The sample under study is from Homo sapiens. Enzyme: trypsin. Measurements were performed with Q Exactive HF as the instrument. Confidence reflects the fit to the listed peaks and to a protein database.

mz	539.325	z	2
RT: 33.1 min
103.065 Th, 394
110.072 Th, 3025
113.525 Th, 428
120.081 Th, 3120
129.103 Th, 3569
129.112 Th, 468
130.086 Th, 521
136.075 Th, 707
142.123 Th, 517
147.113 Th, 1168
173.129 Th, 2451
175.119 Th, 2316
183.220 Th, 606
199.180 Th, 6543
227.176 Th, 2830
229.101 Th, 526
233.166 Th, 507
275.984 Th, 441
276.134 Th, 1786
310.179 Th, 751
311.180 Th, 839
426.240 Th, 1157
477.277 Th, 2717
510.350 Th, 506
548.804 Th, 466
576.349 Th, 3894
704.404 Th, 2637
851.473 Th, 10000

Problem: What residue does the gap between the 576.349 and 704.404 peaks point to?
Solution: Taking the difference yields 128.055, in agreement with glutamine (Q), residue mass 128.059.

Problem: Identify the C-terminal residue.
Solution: Arginine (R).

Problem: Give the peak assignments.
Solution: 120.081: immonium F, 129.112: immonium R, 175.119: y(1), 199.180: a(2), 227.176: b(2), 276.134: internal-FQ, 426.240: y(7)^2+, 477.277: y(4), 576.349: y(5), 704.404: y(6), 851.473: y(7)

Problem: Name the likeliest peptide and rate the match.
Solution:
1. IIFQVSSKR, probability 99%

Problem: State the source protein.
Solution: Mitochondrial coenzyme A transporter SLC25A42 (SLC25A42, Q86VD7), residues 59 to 67.